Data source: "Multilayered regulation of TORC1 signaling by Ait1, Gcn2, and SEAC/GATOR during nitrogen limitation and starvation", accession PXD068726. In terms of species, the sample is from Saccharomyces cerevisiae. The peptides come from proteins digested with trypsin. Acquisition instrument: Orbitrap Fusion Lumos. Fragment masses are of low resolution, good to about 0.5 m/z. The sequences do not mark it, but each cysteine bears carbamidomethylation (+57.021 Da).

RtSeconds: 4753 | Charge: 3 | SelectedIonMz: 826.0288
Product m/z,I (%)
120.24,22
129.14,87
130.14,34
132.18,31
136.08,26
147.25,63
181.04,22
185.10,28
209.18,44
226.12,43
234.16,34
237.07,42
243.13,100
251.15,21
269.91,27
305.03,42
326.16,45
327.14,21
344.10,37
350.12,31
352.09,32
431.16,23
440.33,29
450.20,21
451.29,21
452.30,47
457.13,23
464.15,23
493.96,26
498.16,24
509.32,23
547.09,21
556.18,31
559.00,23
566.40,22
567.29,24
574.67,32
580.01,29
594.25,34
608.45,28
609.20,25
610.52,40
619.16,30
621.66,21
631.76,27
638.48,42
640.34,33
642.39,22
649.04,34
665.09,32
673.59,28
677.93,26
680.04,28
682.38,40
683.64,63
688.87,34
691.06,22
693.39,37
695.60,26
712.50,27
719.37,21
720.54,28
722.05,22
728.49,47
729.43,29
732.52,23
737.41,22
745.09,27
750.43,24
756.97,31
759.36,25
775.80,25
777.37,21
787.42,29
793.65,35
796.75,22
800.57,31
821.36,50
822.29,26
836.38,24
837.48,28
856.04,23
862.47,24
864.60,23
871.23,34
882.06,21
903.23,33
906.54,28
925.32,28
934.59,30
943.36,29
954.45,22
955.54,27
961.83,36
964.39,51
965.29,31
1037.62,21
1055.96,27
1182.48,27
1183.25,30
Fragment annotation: {"147.25": "y1", "234.16": "y2", "305.03": "y3", "452.30": "y4", "567.29": "y5", "638.48": "y6", "934.59": "y8", "243.13": "b2", "344.10": "b3", "457.13": "b4", "594.25": "b5", "693.39": "b6", "955.54": "b16++", "129.14": "y1-H2O", "836.38": "y8-H3PO4", "1182.48": "y11-H3PO4", "440.33": "b4-NH3", "871.23": "b15-H3PO4++", "906.54": "b16-H3PO4++", "1037.62": "b18-H3PO4++", "793.65": "p-H3PO4+++", "120.24": "immonium F", "136.08": "immonium Y"}
ID: NQTIHVYKPDGCES[+79.9663]EADFASK (almost certain, 99%)
Modified residues: phosphorylation on S14
Chemical formula: C102H155N28O40PS
Monoisotopic mass: 2475.0414 Da
Error: +9.4 ppm
Matched intensity: 28%
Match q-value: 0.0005
Organism: Saccharomyces cerevisiae
Residues whose order the peaks leave open: N1-Q2, Y7-E13, S14-E15